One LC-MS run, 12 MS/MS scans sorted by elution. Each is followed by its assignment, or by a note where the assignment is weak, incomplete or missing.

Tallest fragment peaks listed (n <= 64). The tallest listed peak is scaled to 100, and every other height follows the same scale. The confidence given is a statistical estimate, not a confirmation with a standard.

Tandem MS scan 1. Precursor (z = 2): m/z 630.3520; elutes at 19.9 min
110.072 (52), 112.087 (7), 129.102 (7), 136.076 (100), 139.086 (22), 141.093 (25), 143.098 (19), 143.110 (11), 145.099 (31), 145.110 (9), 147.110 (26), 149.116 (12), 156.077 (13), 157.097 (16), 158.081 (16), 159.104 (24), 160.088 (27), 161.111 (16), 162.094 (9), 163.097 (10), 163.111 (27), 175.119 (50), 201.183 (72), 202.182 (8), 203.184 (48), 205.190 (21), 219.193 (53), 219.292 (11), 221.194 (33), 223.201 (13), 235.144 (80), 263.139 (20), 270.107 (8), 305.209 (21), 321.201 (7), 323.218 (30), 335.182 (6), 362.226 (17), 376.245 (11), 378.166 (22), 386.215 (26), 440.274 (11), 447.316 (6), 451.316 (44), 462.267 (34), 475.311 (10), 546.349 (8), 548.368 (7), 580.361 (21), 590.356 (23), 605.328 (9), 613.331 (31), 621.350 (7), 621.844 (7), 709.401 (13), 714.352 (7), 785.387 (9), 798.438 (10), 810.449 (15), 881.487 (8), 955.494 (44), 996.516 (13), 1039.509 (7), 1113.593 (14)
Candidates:
1. [+304.2054]-GLAHDSSIR | 0.50
2. another sequence or form | 0.50
Precursor neutral mass: 1258.689 Da
Fragment ions: 110.072 -> immonium H | 112.087 -> immonium R-NH3 | 175.119 -> y(1) | 305.209 -> cleaved tag | 447.316 -> a(2) | 462.267 -> y(4) | 475.311 -> b(2) | 546.349 -> b(3) | 621.350 -> p-H2O++ | 621.844 -> p-NH3++ | 714.352 -> y(6) | 785.387 -> y(7) | 798.438 -> b(5)

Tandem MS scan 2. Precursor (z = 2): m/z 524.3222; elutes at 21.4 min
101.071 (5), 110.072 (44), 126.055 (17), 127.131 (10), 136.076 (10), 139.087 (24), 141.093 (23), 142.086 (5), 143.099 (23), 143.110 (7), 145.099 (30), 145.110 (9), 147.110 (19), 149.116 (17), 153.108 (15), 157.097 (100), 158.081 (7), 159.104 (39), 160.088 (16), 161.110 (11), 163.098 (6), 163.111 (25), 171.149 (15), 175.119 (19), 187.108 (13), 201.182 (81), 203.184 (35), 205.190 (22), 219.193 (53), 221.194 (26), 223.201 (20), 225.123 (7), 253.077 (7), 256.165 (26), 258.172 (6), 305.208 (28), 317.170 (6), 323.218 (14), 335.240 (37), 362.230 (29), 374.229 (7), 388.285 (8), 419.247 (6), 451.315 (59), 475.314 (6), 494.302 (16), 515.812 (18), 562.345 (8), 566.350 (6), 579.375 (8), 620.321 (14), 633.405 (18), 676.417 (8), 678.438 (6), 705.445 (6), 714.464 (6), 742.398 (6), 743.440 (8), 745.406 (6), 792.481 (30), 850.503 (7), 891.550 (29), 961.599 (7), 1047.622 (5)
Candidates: not identified
Precursor neutral mass: 1046.630 Da

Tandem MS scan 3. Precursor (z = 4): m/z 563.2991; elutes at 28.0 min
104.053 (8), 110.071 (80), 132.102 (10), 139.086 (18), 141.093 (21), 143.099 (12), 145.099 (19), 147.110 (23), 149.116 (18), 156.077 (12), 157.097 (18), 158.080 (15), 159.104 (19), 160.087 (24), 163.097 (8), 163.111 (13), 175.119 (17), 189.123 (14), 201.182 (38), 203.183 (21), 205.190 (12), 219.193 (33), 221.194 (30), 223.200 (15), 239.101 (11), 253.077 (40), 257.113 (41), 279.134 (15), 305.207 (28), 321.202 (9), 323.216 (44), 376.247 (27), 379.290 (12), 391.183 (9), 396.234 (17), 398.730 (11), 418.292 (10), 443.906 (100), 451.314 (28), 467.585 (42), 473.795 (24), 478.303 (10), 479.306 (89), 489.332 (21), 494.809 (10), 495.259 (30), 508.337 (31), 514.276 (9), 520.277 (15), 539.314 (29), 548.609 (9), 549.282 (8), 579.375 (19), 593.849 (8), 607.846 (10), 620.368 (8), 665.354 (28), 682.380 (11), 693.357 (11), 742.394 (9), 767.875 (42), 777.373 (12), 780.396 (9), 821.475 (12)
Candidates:
1. [+304.2054]-AIMAGN[+0.9840]GIRDDDHAGK[+304.2054] | 0.90
Formula: C80[13C]14H156N28[15N]2O31S | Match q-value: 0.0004 | Precursor neutral mass: 2249.167 Da | Order not fixed by the main ion series: G5-D12
Fragment ions: 104.053 -> immonium M | 110.071 -> immonium H | 376.247 -> b(1) | 451.314 -> y(1) | 489.332 -> b(2) | 508.337 -> y(2) | 579.375 -> y(3) | 620.368 -> b(3) | 767.875 -> b(12)++ | 780.396 -> y(12)++

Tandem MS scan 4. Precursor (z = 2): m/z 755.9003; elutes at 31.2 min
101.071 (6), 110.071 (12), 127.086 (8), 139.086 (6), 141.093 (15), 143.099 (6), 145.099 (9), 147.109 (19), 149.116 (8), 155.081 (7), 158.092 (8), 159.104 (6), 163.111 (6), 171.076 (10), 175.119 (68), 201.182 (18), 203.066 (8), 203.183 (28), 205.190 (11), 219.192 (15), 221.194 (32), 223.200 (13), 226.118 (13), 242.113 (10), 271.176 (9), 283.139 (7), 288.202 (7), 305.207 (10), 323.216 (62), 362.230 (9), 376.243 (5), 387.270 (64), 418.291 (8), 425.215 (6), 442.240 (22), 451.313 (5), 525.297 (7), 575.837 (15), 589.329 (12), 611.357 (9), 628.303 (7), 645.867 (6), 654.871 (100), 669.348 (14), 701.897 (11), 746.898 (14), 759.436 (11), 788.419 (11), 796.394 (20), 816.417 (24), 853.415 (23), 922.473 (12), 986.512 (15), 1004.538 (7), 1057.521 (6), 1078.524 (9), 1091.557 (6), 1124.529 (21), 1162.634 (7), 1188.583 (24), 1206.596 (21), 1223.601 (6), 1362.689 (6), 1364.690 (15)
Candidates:
1. [+304.2054]-SDSASGISDVLR | 0.99
Formula: C55[13C]7H107N18[15N]O24 | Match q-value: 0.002 | Precursor neutral mass: 1509.786 Da | Order not fixed by the main ion series: S1-D2, S3-S5, G6-I7, S8-D9
Fragment ions: 158.092 -> y(1)-NH3 | 175.119 -> y(1) | 271.176 -> y(2)-NH3 | 288.202 -> y(2) | 387.270 -> y(3) | 589.329 -> y(5) | 746.898 -> p-H2O++ | 759.436 -> y(7) | 922.473 -> b(7) | 1004.538 -> y(10) | 1124.529 -> b(9) | 1223.601 -> b(10)

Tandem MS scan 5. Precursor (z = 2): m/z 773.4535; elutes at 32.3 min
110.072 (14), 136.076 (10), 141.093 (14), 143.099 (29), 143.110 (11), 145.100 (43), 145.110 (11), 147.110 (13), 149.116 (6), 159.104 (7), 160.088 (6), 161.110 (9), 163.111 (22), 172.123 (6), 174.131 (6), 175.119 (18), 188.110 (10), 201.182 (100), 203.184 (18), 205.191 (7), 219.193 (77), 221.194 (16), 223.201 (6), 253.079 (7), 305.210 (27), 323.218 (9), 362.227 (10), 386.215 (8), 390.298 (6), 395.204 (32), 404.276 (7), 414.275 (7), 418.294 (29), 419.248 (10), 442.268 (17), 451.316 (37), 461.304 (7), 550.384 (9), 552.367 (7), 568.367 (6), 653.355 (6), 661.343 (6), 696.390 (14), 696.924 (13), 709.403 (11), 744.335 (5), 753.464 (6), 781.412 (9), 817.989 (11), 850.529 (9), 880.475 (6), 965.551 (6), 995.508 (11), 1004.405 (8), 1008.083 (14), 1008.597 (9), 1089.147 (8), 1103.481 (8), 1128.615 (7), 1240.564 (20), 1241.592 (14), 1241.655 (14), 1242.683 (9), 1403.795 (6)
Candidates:
1. [+304.2054]-NSFQVDVK[+304.2054] isolated at M+1 | 0.85
2. another sequence or form | 0.15
Formula: C55[13C]14H113N17[15N]2O20 | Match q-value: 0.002 | Precursor neutral mass: 1544.892 Da (M+1 peak) | Order not fixed by the main ion series: S2-F3
Fragment ions: 305.210 -> cleaved tag | 419.248 -> b(1) | 451.316 -> y(1) | 550.384 -> y(2) | 653.355 -> b(3) | 781.412 -> b(4) | 880.475 -> b(5) | 995.508 -> b(6)

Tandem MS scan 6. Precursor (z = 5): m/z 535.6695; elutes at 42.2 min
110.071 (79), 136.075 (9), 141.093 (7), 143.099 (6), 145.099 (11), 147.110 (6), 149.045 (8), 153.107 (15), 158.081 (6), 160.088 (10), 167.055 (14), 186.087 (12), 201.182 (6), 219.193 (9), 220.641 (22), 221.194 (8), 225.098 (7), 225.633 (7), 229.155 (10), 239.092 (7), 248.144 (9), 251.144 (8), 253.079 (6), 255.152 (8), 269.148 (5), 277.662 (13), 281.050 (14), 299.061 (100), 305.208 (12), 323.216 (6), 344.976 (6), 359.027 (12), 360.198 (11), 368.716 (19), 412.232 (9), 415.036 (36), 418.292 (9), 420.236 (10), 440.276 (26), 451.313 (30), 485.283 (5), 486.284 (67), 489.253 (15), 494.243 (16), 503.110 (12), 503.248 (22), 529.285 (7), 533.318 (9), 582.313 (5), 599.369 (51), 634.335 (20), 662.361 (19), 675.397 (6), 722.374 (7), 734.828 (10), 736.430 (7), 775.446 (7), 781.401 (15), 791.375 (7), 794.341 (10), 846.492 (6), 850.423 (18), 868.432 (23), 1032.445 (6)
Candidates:
1. [+304.2054]-NYGGIGQVIGHEITHGFDDQGR | 0.35
2. [+304.2054]-LDGGGYYDSDIYDISNGNK[+304.2054] | 0.05
3. another sequence or form | 0.60
Precursor neutral mass: 2673.311 Da
Fragment ions, assuming the first: 110.071 -> immonium H | 136.075 -> immonium Y | 360.198 -> y(3) | 582.313 -> b(2) | 734.828 -> y(13)++ | 791.375 -> y(14)++ | 794.341 -> y(7) | 1032.445 -> y(9)

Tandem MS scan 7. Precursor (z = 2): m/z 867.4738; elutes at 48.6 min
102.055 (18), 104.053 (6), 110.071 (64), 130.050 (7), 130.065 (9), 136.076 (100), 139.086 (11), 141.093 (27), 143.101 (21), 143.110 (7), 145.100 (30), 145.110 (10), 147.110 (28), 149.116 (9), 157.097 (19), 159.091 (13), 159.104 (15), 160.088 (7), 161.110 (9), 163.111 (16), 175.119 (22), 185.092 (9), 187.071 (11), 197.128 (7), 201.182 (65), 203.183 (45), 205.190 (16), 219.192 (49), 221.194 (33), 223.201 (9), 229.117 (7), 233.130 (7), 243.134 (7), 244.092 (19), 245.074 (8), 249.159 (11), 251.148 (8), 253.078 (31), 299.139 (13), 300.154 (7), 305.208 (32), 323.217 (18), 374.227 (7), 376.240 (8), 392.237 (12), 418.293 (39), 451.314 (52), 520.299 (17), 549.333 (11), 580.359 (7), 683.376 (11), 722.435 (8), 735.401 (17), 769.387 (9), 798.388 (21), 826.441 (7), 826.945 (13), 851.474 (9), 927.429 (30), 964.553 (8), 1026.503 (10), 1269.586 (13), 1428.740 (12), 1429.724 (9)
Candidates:
1. [+304.2054]-LMADISDTMK[+304.2054] isolated at M+1 | 0.45
2. another sequence or form | 0.55
Precursor neutral mass: 1732.933 Da (M+1 peak)
Fragment ions: 104.053 -> immonium M | 418.293 -> b(1) | 451.314 -> y(1) | 549.333 -> b(2) | 735.401 -> b(4)

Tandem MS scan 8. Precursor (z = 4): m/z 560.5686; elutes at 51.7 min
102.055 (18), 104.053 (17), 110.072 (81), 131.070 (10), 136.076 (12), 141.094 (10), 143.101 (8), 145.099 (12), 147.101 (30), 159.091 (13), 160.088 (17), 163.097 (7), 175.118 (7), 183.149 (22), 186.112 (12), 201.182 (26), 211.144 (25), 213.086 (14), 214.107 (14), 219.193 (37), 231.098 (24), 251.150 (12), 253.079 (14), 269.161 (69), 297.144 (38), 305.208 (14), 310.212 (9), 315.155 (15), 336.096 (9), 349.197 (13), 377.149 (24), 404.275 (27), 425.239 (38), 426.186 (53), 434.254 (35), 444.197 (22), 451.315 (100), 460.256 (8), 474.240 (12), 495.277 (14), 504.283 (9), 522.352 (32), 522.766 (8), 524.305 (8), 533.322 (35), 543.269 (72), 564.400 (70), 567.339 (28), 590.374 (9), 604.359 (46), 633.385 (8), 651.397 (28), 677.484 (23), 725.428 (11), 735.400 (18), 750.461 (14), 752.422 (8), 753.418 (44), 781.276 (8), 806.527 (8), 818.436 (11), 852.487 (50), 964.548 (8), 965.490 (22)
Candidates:
1. [+304.2054]-EVAMTEPLVDVVEAK[+304.2054] isolated at M+1 | 0.99
Formula: C85[13C]14H168N22[15N]2O31S | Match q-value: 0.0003 | Precursor neutral mass: 2238.245 Da (M+1 peak) | Order not fixed by the main ion series: T5-E6, P7-V9, D10-V11
Fragment ions: 102.055 -> immonium E | 104.053 -> immonium M | 310.212 -> internal PLV | 425.239 -> internal PLVD | 434.254 -> b(1) | 451.315 -> y(1) | 522.352 -> y(2) | 524.305 -> internal PLVDV | 533.322 -> b(2) | 604.359 -> b(3) | 633.385 -> y(3)-H2O | 651.397 -> y(3) | 735.400 -> b(4) | 750.461 -> y(4) | 752.422 -> y(11)++ | 818.436 -> b(5)-H2O | 964.548 -> y(6) | 965.490 -> b(6)

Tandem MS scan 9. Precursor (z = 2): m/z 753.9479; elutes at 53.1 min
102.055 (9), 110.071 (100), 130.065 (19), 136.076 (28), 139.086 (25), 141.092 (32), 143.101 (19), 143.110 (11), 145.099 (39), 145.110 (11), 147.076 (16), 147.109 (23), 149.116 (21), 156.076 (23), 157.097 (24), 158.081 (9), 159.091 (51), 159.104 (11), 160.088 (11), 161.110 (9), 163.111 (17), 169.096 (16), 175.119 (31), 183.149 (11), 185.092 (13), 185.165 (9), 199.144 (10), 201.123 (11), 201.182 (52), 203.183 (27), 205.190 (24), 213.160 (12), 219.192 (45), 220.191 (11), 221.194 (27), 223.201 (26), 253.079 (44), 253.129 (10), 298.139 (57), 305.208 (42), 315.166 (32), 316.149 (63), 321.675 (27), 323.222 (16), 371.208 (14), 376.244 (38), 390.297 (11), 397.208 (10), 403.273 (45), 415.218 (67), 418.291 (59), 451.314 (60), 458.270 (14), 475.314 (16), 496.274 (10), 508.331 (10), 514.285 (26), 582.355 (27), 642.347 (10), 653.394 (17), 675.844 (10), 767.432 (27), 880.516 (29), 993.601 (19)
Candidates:
1. DSIVVIINAMK[+304.2054] | 0.99
Formula: C60[13C]7H119N16[15N]O19S | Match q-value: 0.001 | Precursor neutral mass: 1505.881 Da | Order not fixed by the main ion series: D1-I3
Fragment ions: 298.139 -> b(3)-H2O | 316.149 -> b(3) | 397.208 -> b(4)-H2O | 415.218 -> b(4) | 451.314 -> y(1) | 496.274 -> b(5)-H2O | 514.285 -> b(5) | 582.355 -> y(2) | 653.394 -> y(3) | 767.432 -> y(4) | 880.516 -> y(5) | 993.601 -> y(6)

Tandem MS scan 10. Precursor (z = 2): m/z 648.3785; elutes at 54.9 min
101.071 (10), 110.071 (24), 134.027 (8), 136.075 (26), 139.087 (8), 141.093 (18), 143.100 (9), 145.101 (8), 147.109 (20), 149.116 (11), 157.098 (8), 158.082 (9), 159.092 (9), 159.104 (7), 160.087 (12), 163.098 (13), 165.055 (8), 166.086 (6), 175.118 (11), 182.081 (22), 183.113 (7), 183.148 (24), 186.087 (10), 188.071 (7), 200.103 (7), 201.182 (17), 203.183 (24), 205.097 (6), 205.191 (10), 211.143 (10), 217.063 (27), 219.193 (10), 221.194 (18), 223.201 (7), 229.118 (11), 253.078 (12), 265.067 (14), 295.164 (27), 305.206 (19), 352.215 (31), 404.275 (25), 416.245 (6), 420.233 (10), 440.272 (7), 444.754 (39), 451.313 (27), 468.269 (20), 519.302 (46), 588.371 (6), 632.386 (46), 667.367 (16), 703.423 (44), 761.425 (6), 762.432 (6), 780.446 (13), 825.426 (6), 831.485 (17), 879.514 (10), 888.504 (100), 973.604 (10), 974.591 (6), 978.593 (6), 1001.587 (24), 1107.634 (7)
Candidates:
1. [+304.2054]-VDLAQGLLY | 0.99
Formula: C53[13C]7H98N13[15N]O17 | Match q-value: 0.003 | Precursor neutral mass: 1294.742 Da | Order not fixed by the main ion series: none
Fragment ions: 101.071 -> immonium Q | 136.075 -> immonium Y | 182.081 -> y(1) | 295.164 -> y(2) | 404.275 -> b(1) | 519.302 -> b(2) | 632.386 -> b(3) | 703.423 -> b(4) | 831.485 -> b(5) | 888.504 -> b(6) | 1001.587 -> b(7)

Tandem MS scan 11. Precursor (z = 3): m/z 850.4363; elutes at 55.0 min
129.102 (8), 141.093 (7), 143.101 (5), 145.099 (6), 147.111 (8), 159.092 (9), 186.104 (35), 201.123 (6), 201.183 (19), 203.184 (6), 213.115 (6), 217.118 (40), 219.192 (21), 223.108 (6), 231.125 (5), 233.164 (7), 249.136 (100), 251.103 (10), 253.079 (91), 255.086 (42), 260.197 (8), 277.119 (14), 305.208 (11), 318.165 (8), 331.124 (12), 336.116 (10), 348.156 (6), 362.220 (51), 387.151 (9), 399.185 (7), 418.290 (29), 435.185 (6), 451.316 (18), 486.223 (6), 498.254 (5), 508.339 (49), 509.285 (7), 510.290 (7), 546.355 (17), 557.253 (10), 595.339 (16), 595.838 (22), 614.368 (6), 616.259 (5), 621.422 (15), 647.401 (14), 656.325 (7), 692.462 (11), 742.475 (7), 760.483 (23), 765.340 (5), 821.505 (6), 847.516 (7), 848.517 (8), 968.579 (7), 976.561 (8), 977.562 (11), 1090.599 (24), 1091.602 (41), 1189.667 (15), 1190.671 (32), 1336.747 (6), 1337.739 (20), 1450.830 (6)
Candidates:
1. SYIEGFVASQDDVAVFEALGK[+304.2054] | 0.90
Formula: C109[13C]7H177N26[15N]O37 | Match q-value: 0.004 | Precursor neutral mass: 2548.287 Da | Order not fixed by the main ion series: S1-Y2, I3-V15
Fragment ions: 223.108 -> a(2) | 251.103 -> b(2) | 451.316 -> y(1) | 508.339 -> y(2) | 621.422 -> y(3) | 692.462 -> y(4) | 821.505 -> y(5) | 968.579 -> y(6)

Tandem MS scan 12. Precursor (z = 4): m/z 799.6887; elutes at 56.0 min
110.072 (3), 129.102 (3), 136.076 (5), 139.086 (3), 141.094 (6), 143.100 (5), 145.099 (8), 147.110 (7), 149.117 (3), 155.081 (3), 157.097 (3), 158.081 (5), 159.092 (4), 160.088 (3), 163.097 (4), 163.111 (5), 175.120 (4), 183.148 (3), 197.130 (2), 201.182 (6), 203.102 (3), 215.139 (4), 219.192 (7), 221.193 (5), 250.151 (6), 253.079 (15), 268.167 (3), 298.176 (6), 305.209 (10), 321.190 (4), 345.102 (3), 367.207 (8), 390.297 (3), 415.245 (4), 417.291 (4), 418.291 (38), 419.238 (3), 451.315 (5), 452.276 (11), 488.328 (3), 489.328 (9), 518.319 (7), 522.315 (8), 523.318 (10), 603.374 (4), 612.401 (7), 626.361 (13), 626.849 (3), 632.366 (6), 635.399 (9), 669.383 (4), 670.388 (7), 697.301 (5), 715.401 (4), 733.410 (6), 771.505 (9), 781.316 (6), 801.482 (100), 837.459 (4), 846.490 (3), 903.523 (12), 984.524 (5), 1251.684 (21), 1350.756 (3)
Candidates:
1. [+304.2054]-NVNTIGVANNDITTIVPGIFSDLPHLR isolated at M+1 | 0.30
2. [+304.2054]-NVNTIGVAN[+0.9840]NDITTIVPGIFSDLPHLR | 0.30
3. [+304.2054]-NVNTIGVANN[+0.9840]DITTIVPGIFSDLPHLR | 0.30
Precursor neutral mass: 3194.726 Da (M+1 peak)
Fragment ions, assuming the first: 110.072 -> immonium H | 175.120 -> y(1) | 268.167 -> internal PGI | 367.207 -> y(6)-NH3++ | 419.238 -> y(7)++ | 518.319 -> b(2) | 522.315 -> y(4) | 523.318 -> y(4) isotope | 632.366 -> b(3) | 635.399 -> y(5) | 715.401 -> b(4)-H2O | 733.410 -> b(4) | 837.459 -> y(7) | 846.490 -> b(5) | 903.523 -> b(6) | 984.524 -> y(8) | 1251.684 -> y(11) | 1350.756 -> y(12)

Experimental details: The sample was sourced from Penaeus vannamei. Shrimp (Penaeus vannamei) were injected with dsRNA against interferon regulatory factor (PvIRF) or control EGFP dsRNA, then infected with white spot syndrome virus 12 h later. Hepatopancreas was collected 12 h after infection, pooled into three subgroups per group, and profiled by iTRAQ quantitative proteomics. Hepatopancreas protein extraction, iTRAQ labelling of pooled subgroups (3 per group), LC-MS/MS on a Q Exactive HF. Experimental condition: material: hepatopancreas; treatment: white spot syndrome virus infection; time: 12 h post infection. The protease used was trypsin. For these measurements the instrument was Q Exactive HF.